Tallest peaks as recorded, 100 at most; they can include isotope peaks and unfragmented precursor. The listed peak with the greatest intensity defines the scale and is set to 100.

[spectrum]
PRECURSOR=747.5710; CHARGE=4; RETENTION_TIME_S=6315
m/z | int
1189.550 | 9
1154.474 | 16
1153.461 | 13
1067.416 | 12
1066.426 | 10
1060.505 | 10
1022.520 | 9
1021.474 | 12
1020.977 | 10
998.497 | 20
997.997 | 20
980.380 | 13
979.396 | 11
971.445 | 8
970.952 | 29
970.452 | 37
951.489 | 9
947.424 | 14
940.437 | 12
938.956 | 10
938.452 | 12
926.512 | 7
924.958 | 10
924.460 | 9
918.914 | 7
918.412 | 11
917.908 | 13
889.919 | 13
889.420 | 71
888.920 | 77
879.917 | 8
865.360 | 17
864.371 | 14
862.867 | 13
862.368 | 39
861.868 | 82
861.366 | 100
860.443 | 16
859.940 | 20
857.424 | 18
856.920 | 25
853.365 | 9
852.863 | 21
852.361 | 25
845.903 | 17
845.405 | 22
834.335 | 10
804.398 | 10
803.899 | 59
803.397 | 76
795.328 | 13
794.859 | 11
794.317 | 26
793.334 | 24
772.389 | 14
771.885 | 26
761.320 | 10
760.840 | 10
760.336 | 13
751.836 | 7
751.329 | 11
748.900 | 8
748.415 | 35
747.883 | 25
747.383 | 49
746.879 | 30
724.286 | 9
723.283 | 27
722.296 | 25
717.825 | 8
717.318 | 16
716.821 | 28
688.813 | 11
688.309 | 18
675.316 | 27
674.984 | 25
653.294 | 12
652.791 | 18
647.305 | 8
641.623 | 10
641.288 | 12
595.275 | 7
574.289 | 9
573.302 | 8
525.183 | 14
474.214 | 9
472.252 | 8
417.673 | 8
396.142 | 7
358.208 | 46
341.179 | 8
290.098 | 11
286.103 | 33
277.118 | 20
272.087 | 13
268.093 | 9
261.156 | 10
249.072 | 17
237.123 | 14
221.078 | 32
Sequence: LSHEDDHILEDAGSSDISSDAAC[Methylthio]TNPNK
Match probability: 0.99
Calculated monoisotopic mass: 2986.2557 Da
Precursor mass error: -0.3 ppm
Matched intensity: 40%
Bonds covered: 19 of 27
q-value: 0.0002
Source protein: PHD finger protein 3 (PHF3, Q92576)
Location: 328-355
Taxon: Homo sapiens
Stretches of unproven order: L1-H7, S15-D16, N27-K28
Explained peaks: b16 2+ at 861.37 | b16 2+ M+1 at 861.87 | y3 at 358.21 | b16 2+ M+2 at 862.37 | b13 2+ at 716.82 | y6 at 722.30 | b16-H2O 2+ at 852.36 | y7 at 793.33 | b16-H2O 2+ M+1 at 852.86 | b11 2+ at 652.79 | b12 2+ at 688.31 | b13 2+ M+1 at 717.32 | y11 M+1 at 1154.47 | b8 at 947.42 | y8 at 864.37 | b17 2+ at 917.91 | b14 2+ at 760.34 | internal SSD-H2O at 272.09 | y11 at 1153.46 | b16 2+ M+3 at 862.87 | b18 3+ at 641.29 | b11 2+ M+1 at 653.29 | b12 2+ M+1 at 688.81 | internal SSD at 290.10 | b17 2+ M+1 at 918.41 | b14-H2O 2+ at 751.33 | y9 at 979.40 | y2 at 261.16 | b14 2+ M+1 at 760.84 | b18 3+ M+1 at 641.62 | b7 at 834.34 | y10 at 1066.43 | b9 at 1060.51 | b16-H2O 2+ M+2 at 853.37 | b8 2+ at 474.21 | b10 at 1189.55 | y5 at 573.30 | b7 2+ at 417.67 | y4 at 472.25 | b13 2+ M+2 at 717.83 | y3-NH3 at 341.18 | b10 2+ at 595.28 | b17 2+ M+2 at 918.91 | b14-H2O 2+ M+1 at 751.84

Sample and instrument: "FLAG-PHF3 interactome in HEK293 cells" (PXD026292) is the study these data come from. Organism(s): Homo sapiens. Experimental condition: strain: HEK293T; material: cells (anti-FLAG immunoprecipitate); time: 48 h after transfection. Digestion protease: trypsin. Spectra were recorded on Q Exactive using HCD fragmentation.